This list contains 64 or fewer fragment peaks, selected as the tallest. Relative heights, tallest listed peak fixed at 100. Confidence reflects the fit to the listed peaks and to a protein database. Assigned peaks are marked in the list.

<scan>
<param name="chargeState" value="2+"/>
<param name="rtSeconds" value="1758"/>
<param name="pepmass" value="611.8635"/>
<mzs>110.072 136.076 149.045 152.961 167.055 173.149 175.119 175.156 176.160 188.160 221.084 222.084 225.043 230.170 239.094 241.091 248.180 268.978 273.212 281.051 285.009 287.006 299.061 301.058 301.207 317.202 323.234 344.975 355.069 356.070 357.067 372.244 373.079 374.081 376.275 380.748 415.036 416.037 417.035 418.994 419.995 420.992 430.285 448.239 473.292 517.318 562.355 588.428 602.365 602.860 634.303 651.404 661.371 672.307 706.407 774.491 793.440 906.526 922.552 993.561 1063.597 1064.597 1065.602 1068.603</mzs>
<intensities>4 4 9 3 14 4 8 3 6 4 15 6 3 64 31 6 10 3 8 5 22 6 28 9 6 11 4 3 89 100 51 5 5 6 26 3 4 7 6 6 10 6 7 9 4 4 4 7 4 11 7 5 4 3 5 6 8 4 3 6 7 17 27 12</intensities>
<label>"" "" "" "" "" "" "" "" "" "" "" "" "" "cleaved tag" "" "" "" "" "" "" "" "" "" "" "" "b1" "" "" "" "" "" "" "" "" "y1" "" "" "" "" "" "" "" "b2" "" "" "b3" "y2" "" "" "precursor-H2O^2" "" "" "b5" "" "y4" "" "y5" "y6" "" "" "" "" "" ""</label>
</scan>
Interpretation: [+229.1629]-SLSGSWK[+229.1629]
Probability correct: 90%
Modified residues: a TMT 6/10/11-plex tag on the N-terminus and a TMT 6/10/11-plex tag on K7
Elemental formula: C50[13C]8H93N11[15N]2O15
Precursor mass error: +0.1 ppm
Bond coverage: 5 of 6
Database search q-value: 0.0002
Order taken from the database: G4-S5

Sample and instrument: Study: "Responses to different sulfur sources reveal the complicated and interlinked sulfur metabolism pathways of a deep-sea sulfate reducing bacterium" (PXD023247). Organism of origin: Oceanidesulfovibrio marinus. Conditions of this sample: run type: fraction series; strain: CS1; material: cells. The proteins underwent trypsin digestion. Note that the data were acquired on Q Exactive Plus with HCD fragmentation.